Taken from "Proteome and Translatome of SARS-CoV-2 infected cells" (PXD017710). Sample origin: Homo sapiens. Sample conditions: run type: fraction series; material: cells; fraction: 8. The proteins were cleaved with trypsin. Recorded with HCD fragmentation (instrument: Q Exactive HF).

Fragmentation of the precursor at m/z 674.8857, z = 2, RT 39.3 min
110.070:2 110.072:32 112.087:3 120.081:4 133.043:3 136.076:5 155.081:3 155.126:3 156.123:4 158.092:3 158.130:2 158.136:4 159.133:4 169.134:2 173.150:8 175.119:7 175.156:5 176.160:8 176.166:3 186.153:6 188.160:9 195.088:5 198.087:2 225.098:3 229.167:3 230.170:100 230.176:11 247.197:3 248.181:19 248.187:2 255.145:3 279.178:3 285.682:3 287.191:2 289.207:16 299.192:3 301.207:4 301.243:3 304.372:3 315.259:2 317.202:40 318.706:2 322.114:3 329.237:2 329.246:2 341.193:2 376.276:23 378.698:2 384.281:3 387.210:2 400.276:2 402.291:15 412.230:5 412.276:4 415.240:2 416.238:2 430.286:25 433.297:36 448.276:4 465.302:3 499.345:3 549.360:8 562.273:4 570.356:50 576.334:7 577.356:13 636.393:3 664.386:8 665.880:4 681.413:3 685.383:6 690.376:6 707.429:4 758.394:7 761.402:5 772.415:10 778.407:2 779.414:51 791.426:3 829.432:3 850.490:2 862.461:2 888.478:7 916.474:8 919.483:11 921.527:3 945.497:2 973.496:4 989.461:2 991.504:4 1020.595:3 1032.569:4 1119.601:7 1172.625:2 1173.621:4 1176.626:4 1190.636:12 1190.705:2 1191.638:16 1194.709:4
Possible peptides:
* [+229.1629]-SLFSDHGK[+229.1629] - very strong
PTMs: a TMT 6/10/11-plex tag on the N-terminus and a TMT 6/10/11-plex tag on K8
Formula: C55[13C]8H99N13[15N]2O17
Theoretical neutral mass: 1347.7552 Da
Mass error: +1.2 ppm
Share of listed intensity explained: 63%
Cleavages seen: 7 of 7
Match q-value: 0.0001
Taxon: Homo sapiens
Stretches of unproven order: none
Labelled peaks: whole tag (230.170) | b5 (779.414) | y3 (570.356) | b1 (317.202) | y2 (433.297) | immonium H (110.072) | b2 (430.286) | y1 (376.276) | a1 (289.207) | a2 (402.291) | b3 (577.356) | y6 (919.483) | y5 (772.415) | a3 (549.360) | b6 (916.474) | b4 (664.386) | a6 (888.478) | y4 (685.383) | b5-18 (761.402) | internal-HG (195.088) | b7 (973.496) | immonium F (120.081) | y7 (1032.569) | b2-18 (412.276) | parent-18^2 (665.880) | a4 (636.393) | a7 (945.497)